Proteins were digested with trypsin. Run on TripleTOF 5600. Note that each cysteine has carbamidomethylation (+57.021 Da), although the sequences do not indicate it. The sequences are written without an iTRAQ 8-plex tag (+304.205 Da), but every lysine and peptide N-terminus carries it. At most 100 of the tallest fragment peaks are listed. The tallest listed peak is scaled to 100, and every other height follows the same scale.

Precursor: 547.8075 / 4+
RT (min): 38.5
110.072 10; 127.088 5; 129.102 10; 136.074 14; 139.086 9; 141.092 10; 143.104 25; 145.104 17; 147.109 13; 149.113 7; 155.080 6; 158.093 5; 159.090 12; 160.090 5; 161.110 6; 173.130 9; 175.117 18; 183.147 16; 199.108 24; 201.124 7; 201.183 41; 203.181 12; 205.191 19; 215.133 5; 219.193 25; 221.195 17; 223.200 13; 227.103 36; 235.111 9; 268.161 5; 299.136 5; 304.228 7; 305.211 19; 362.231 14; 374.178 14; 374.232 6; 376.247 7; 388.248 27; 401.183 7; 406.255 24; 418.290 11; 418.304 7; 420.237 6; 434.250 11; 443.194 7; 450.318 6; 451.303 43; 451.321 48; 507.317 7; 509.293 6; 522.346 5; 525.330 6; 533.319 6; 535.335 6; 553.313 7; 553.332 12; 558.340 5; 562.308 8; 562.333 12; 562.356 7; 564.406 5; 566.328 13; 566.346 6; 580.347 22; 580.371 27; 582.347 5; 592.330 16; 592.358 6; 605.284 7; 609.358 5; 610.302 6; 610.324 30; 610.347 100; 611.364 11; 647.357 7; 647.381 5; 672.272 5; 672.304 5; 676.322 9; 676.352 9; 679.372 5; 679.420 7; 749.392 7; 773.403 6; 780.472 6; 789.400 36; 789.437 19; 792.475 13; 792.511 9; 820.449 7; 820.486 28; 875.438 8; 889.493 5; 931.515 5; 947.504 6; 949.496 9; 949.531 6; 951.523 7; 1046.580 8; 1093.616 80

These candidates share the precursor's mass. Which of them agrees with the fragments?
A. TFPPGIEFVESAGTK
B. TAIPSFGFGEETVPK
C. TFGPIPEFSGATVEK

The answer is TFGPIPEFSGATVEK, option C.

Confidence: 0.99
Peak assignments: 451.32 y1 +K | 580.37 y2 +E | 679.42 y3 +V | 780.47 y4 +T | 406.26 b1 +T | 553.33 b2 +F | 610.35 b3 +G | 820.49 b5 +PI | 1046.58 b7 +PE | 562.36 y2-H2O | 676.35 y10-NH3++ | 592.33 b3-H2O | 525.33 a2 | 582.35 a3 | 305.21 whole tag